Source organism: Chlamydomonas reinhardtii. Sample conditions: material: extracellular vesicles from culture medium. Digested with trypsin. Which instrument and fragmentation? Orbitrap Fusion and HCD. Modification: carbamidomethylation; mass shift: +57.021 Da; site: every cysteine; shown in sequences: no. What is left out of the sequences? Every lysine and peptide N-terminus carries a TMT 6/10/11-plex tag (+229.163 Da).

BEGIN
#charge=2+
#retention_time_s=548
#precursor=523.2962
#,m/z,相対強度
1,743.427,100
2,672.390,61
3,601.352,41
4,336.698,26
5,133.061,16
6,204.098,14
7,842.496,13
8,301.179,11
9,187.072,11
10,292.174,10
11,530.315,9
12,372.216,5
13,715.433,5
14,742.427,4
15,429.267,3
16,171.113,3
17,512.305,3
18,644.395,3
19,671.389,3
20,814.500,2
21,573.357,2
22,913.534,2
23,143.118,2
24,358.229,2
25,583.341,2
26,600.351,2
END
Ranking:
#1 GAATAAAVAN (confidence 99%)
Elemental formula: C41[13C]4H77N12[15N]O15; Theoretical neutral mass: 1044.5767 Da; Mass error: +1.1 ppm; Explained intensity: 83%; Bond coverage: 8 of 9; Observed mass: 1044.578 Da; Peptide ends: one end was not made by the enzyme; Residues whose order the peaks leave open: G1-A2
Ion assignments: [(133.061, "y1"), (143.118, "int. AV-CO"), (171.113, "int. AV"), (187.072, "y2-NH3"), (204.098, "y2"), (358.229, "b2"), (429.267, "b3"), (512.305, "b4-H2O"), (530.315, "b4"), (573.357, "a5"), (583.341, "b5-H2O"), (601.352, "b5"), (644.395, "a6"), (672.390, "b6"), (715.433, "a7"), (743.427, "b7"), (814.500, "a8"), (842.496, "b8"), (913.534, "b9")]